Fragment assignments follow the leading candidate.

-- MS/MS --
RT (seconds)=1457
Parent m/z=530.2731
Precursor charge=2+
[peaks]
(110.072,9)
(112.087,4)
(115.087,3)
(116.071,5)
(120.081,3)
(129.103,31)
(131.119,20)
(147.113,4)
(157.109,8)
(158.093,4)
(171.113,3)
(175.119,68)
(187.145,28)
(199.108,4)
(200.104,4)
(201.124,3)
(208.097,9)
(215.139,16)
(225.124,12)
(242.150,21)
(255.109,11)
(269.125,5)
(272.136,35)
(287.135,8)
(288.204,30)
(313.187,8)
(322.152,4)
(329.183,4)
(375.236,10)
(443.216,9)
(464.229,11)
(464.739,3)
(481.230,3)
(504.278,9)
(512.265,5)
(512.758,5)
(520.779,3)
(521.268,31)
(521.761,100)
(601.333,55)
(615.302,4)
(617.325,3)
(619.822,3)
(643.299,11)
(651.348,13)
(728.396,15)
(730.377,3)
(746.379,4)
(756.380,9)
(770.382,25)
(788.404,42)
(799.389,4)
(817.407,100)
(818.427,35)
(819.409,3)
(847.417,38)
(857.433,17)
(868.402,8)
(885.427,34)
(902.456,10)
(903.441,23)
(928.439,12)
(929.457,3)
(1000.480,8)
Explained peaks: 817.407 (y(7)) | 175.119 (y(1)) | 601.333 (y(5)) | 521.268 (precursor-NH3++) | 288.204 (y(2)) | 242.150 (b(2)) | 225.124 (b(2)-NH3) | 928.439 (y(8)-NH3) | 464.229 (y(8)-H2O++) | 375.236 (y(3)) | 504.278 (y(4)) | 157.109 (y(1)-H2O) | 329.183 (b(3)) | 158.093 (y(1)-NH3) | 112.087 (Imm-R-NH3) | 730.377 (y(6)) | 520.779 (precursor-H2O++)
Best hit: LQSEPESIR as its M+1 isotope (90%)
Chemical formula: C44H75N13O17
Calculated mass: 1057.5404 Da
Species: Homo sapiens
Measured neutral mass: 1058.532 Da (M+1 peak)
Residues the ladder does not order: L1-Q2
Likely co-fragmented peptide: RDHFSIER [z=2] - 272.136 (b(2)) | 643.299 (b(5)) | 651.348 (y(5)) | 756.380 (b(6)) | 788.404 (y(6)) | 885.427 (b(7)) | 903.441 (y(7))

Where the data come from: The sample derives from Homo sapiens. Enzymatic digestion was performed using trypsin. Frag. method: HCD.